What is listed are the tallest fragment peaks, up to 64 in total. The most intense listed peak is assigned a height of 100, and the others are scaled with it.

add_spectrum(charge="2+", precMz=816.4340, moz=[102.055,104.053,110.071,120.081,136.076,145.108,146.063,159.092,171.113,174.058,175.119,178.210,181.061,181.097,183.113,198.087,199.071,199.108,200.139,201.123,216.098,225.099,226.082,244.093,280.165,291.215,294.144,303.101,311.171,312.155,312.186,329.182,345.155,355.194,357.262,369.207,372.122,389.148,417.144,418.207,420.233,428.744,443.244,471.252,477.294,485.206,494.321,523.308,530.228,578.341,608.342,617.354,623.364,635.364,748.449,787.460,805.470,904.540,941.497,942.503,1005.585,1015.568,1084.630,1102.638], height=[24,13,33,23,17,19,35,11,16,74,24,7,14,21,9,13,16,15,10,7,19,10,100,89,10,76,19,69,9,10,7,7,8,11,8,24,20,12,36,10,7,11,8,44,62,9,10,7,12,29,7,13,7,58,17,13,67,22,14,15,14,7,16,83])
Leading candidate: (ac)-MENIPTVGLGTWK(itraq4) (secure, 99%)
PTMs: acetylation on the N-terminus and an iTRAQ 4-plex tag on K13
Formula: C71[13C]3H118N17[15N]O21S
Precursor error: +1.5 ppm
Explained intensity: 71%
Backbone bonds with an ion: 12 of 12
Neutral mass: 1630.853 Da
Residues the ladder does not order: none
Peak identities: 226.08 int. EN-H2O | 244.09 int. EN | 1102.64 y9 | 291.22 y1 | 174.06 b1 | 303.10 b2 | 805.47 y6 | 477.29 y2 | 635.36 y4 | 417.14 b3 | 146.06 a1 | 578.34 y3 | 102.06 immonium E | 904.54 y7 | 181.10 int. PT-H2O | 145.11 cleaved tag | 216.10 int. EN-CO | 748.45 y5 | 171.11 int. GL | 1084.63 y9-H2O | 199.11 int. PT | 1005.59 y8 | 617.35 y4-H2O | 787.46 y6-H2O | 104.05 immonium M | 389.15 a3 | 530.23 b4 | 159.09 immonium W | 183.11 int. TV-H2O | 345.16 int. GTW | 201.12 int. TV | 329.18 int. GLGT

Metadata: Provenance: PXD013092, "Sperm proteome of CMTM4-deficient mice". Species: Mus musculus. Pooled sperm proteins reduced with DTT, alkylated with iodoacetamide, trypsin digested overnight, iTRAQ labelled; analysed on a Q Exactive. Experimental condition: material: sperm; itraq mix: Cmtm4 knockout and wild type. Digestion protease: trypsin. Acquisition instrument: Q Exactive.